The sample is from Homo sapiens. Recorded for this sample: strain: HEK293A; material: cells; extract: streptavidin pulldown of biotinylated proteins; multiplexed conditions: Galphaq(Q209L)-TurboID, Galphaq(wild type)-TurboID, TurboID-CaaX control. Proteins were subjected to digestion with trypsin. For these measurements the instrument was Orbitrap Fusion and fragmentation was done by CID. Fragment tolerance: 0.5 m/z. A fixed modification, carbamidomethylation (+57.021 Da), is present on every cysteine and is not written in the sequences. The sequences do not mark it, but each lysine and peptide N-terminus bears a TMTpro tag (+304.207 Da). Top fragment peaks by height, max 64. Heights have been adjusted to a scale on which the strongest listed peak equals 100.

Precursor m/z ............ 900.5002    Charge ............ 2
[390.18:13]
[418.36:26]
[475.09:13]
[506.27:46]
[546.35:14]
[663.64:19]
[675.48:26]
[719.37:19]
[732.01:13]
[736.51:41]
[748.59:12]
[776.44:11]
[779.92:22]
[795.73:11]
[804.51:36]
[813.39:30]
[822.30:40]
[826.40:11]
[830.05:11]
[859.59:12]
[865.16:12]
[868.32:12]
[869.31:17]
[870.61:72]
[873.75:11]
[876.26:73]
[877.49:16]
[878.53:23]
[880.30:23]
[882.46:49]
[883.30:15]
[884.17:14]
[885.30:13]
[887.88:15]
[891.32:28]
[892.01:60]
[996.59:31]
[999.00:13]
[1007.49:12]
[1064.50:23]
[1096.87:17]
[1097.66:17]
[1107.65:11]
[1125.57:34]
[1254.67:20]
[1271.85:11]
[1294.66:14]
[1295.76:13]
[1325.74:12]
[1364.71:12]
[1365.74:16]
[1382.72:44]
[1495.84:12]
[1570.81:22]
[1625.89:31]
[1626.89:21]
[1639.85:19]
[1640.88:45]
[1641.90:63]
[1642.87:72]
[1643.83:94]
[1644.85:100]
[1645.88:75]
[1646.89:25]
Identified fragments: 736.51: y3+; 996.59: y5+; 1125.57: y6+; 1254.67: y7+; 1382.72: y8+; 418.36: b1+; 546.35: b2+; 675.48: b3+; 804.51: b4+; 1064.50: b6+; 1625.89: b8+; 1107.65: y6-H2O+; 1364.71: y8-H2O+; 1365.74: y8-NH3+; 776.44: a4+; 1626.89: b8+ iso1
Peptide call: IQEEMEKER - 99%
Calculated mass: 1798.9744 Da
Mass error: +6.3 ppm
Share of listed intensity explained: 23%
Cleavages seen: 6 of 8
Protein match: Unconventional myosin-VI (MYO6, Q9UM54)
Position in protein: 929-937
Observed mass: 1798.986 Da
Order not shown by the fragments: M5-E6, K7-E8